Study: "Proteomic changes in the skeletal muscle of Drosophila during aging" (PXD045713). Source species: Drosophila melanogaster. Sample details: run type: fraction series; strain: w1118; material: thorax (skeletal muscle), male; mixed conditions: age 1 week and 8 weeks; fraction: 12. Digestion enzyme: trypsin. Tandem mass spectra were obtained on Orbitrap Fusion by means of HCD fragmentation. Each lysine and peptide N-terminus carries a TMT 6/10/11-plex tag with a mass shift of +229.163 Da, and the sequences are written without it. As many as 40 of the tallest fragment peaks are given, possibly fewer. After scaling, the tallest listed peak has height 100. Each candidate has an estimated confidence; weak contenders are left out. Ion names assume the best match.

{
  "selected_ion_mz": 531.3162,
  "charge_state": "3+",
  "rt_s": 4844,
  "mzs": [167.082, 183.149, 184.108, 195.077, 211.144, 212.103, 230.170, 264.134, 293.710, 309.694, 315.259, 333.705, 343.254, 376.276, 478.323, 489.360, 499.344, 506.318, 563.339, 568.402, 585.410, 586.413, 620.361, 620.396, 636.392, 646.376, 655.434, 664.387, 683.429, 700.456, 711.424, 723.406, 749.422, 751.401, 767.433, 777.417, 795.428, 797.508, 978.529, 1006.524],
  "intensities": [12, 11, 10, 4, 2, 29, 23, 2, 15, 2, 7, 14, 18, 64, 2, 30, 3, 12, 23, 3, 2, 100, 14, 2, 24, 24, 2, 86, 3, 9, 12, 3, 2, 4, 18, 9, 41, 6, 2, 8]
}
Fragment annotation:
* 376.276 = y1
* 489.360 = y2
* 586.413 = y3
* 293.710 = y3++
* 700.456 = y4
* 797.508 = y5
* 343.254 = b1
* 506.318 = b2
* 563.339 = b3
* 664.387 = b4
* 795.428 = b5
* 1006.524 = b7
* 568.402 = y3-H2O
* 683.429 = y4-NH3
* 646.376 = b4-H2O
* 777.417 = b5-H2O
* 315.259 = a1
* 478.323 = a2
* 636.392 = a4
* 767.433 = a5
* 978.529 = a7
* 183.149 = int PI-CO
* 184.108 = int PN-CO
* 211.144 = int PI
* 212.103 = int PN
* 230.170 = intact tag
Suggested sequence: LYGTMPNPIK
Conf.: 0.99
Elemental formula: C68[13C]8H124N14[15N]2O18S; Mass error: +3.7 ppm; Share of listed intensity explained: 88%; Cleavages seen: 9 of 9; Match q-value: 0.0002